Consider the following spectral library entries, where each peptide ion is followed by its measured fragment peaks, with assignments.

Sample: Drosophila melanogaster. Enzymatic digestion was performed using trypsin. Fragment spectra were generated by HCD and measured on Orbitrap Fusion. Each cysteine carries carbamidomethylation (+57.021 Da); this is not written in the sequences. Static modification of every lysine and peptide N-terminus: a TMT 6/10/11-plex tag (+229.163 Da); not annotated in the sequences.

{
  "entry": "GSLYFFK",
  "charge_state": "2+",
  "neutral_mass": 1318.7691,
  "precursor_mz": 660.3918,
  "data": [[110.0713, 20], [110.9831, 7], [120.0808, 21, "imm. F"], [120.3098, 6], [136.0756, 20, "imm. Y"], [144.9230, 7], [148.7410, 7], [149.0177, 7], [158.6857, 6], [159.0914, 19], [173.1493, 9], [175.1182, 8], [183.6220, 7], [188.1595, 12], [205.2592, 6], [217.4788, 6], [227.9561, 23], [228.0014, 7], [230.1698, 100, "cleaved tag"], [287.1909, 10, "b1"], [314.8447, 7], [314.9623, 6], [325.0994, 7], [328.9735, 8], [374.2228, 23, "b2"], [376.2755, 50, "y1"], [377.2386, 7], [459.3123, 16, "a3"], [475.3423, 6], [487.3083, 38, "b3"], [489.2854, 9], [523.3448, 28, "y2"], [574.3770, 10], [593.3144, 16], [602.3706, 28], [622.3765, 11, "a4"], [625.8102, 7], [650.3708, 52, "b4"], [670.4135, 25, "y3"], [692.4412, 7], [701.4387, 27], [769.4455, 20, "a5"], [797.4420, 26, "b5"], [826.4243, 9], [833.4772, 13, "y4"], [916.5123, 11], [1095.8910, 7], [1161.6489, 29], [1164.6615, 21]]
}
P(correct): 0.99

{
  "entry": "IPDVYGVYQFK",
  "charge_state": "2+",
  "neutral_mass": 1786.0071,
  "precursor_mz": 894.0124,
  "data": [[110.0713, 7], [120.0809, 4, "imm. F"], [136.0756, 15, "imm. Y"], [159.0918, 7], [171.0763, 2], [173.1492, 3], [175.1189, 4], [176.1596, 5], [183.1489, 4], [185.0919, 2, "int PD-CO"], [188.1597, 5], [201.1232, 3], [213.0867, 12, "int PD"], [227.1021, 2], [227.9537, 4], [227.9644, 8], [229.1661, 2], [229.1863, 3], [230.1698, 100, "cleaved tag"], [235.1190, 3], [244.0929, 2], [246.5681, 2], [292.1299, 2, "int YQ"], [312.1553, 9, "int PDV"], [313.6124, 2], [315.2588, 30, "a1"], [320.1596, 3, "int VYG"], [343.2538, 31, "b1"], [376.2753, 16, "y1"], [447.2227, 3], [501.8867, 2], [504.2447, 3], [523.3438, 15, "y2"], [532.2405, 5, "int PDVYG"], [555.3340, 14, "b3"], [572.3269, 3], [603.3159, 3], [628.7905, 2], [631.3092, 4, "int PDVYGV"], [643.3635, 3], [643.4351, 6], [651.4034, 9, "y3"], [654.4002, 4, "b4"], [730.3958, 3], [730.4681, 3], [752.4410, 2], [814.4645, 19, "y4"], [817.4659, 4, "b5"], [844.4361, 5], [874.4868, 5, "b6"], [913.5357, 4, "y5"], [944.9955, 2], [945.5604, 2, "a7"], [970.5540, 12, "y6"], [973.5552, 4, "b7"], [1133.6200, 7, "y7"], [1136.6157, 2, "b8"], [1232.6884, 7, "y8"], [1347.7230, 2, "y9"], [1368.5184, 2], [1444.7677, 19, "y10"], [1628.9036, 2], [1629.8856, 4], [1833.1757, 2]]
}
P(correct): 0.99

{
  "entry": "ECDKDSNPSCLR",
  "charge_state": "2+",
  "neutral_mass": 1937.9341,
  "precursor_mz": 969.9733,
  "data": [[110.5279, 8], [144.1757, 7], [156.1230, 10], [158.0924, 7, "y1-NH3"], [159.1328, 17], [171.9775, 6], [173.1492, 12], [175.1189, 54, "y1"], [186.1531, 9], [225.3616, 6], [227.9611, 20], [230.1699, 59, "cleaved tag"], [318.2101, 6], [348.1028, 8], [359.2151, 10, "b1"], [519.2425, 10, "b2"], [554.7841, 16], [632.3159, 18, "y5"], [634.2701, 27, "b3"], [641.3261, 9], [653.8438, 15], [654.3466, 39], [654.8195, 15], [655.3224, 22], [729.3336, 8, "y6-NH3"], [733.3615, 8], [746.3643, 9, "y6"], [747.3674, 13], [781.8727, 9, "y11-H2O^2"], [791.8735, 26], [813.3815, 13], [826.8758, 10], [833.3915, 58, "y7"], [883.3984, 10], [884.9038, 9], [892.9166, 7], [925.4711, 24], [940.9588, 18], [949.4268, 9], [949.9703, 8], [950.4310, 11], [953.4550, 8], [961.9738, 21], [962.4630, 55], [1095.7853, 9], [1106.5574, 23, "b5"], [1108.5587, 21], [1224.9004, 7], [1305.6809, 8, "y9"], [1306.6780, 15], [1307.6808, 24], [1308.6311, 7], [1309.6339, 19], [1406.9679, 7], [1582.7406, 15], [1607.6948, 11], [1691.8092, 10], [1711.7831, 20], [1765.7828, 25], [1768.7936, 23], [1781.8165, 12], [1782.8176, 100], [1785.8287, 59], [1989.5461, 8]]
}
P(correct): 0.99

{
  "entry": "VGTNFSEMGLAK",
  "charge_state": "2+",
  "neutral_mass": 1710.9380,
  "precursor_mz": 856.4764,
  "data": [[110.0713, 7], [120.0808, 7, "imm. F"], [173.1494, 8], [175.1188, 4], [176.1593, 8], [186.1525, 4], [188.1594, 4], [222.1571, 3], [227.9606, 19], [230.1696, 100, "cleaved tag"], [242.1133, 4], [301.2432, 28, "a1"], [329.2385, 23, "b1"], [376.2755, 32, "y1"], [386.2600, 14, "b2"], [420.1857, 4, "int GTNF"], [447.3128, 25, "y2"], [459.3124, 3, "a3"], [487.3068, 15, "b3"], [504.3336, 3], [560.3981, 5, "y3"], [573.3544, 6, "a4"], [601.3510, 19, "b4"], [617.4188, 17, "y4"], [720.4233, 8, "a5"], [721.4243, 9], [748.4152, 6, "b5"], [748.4599, 7, "y5"], [749.4607, 10], [833.9745, 3], [835.4526, 6, "b6"], [836.4531, 7], [839.4639, 4], [847.9724, 10], [848.4648, 13], [877.5005, 6, "y6"], [936.4987, 7], [937.5012, 11], [947.4842, 5], [964.4839, 14], [965.5002, 11], [1068.5400, 4], [1075.5347, 3], [1095.5345, 6, "b8"], [1096.5405, 14], [1111.6007, 5, "y8"], [1152.5541, 9, "b9"], [1153.5555, 17], [1226.6483, 5], [1238.6395, 5], [1265.6425, 4, "b10"], [1266.6427, 16], [1334.4347, 3], [1336.6757, 5, "b11"], [1337.6814, 8, "b11+i"], [1383.7112, 3, "y11"], [1384.7153, 18], [1483.7843, 10], [1536.8134, 6], [1537.8025, 8], [1539.8124, 5], [1540.7948, 3], [1554.8236, 33], [1557.8333, 26]]
}
P(correct): 0.99